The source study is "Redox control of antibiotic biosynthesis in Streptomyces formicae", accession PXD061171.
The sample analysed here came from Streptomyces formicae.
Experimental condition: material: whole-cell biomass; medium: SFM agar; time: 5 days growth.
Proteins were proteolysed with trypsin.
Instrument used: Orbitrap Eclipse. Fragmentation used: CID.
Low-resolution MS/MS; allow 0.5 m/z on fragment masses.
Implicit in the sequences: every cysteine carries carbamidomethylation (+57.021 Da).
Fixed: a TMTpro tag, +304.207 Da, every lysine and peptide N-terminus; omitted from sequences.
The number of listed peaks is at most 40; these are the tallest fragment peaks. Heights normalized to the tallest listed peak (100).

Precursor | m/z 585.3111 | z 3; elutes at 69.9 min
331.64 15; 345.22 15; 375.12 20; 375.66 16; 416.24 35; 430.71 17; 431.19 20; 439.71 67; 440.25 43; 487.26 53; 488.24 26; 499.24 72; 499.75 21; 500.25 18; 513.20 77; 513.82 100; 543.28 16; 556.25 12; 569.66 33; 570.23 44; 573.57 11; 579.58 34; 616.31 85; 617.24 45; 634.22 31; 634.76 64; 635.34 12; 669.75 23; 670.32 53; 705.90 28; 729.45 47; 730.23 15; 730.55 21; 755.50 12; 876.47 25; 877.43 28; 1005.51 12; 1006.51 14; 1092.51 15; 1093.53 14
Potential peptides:
1. GHYSEFLEAAVAR 99%
Modifications: only the fixed ones | Elemental formula: C73[13C]7H121N19[15N]2O23 | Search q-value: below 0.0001 | Protein match: Aldehyde dehydrogenase (KY5_0560, A0A291Q245) | Protein positions: 313-325 | Stretches of unproven order: G1-H2, V11-R13
What each peak is: b3++ at 331.64, y3 at 345.22, b4++ at 375.12, y4 at 416.24, b5++ at 439.71, y5 at 487.26, b2 at 499.24, b6++ at 513.20, b7++ at 570.23, parent-H2O+++ at 579.58, y6 at 616.31, y6 M+1 at 617.24, b8++ at 634.76, b9++ at 670.32, y7 at 729.45, y8 at 876.47, y9 at 1005.51, y10 at 1092.51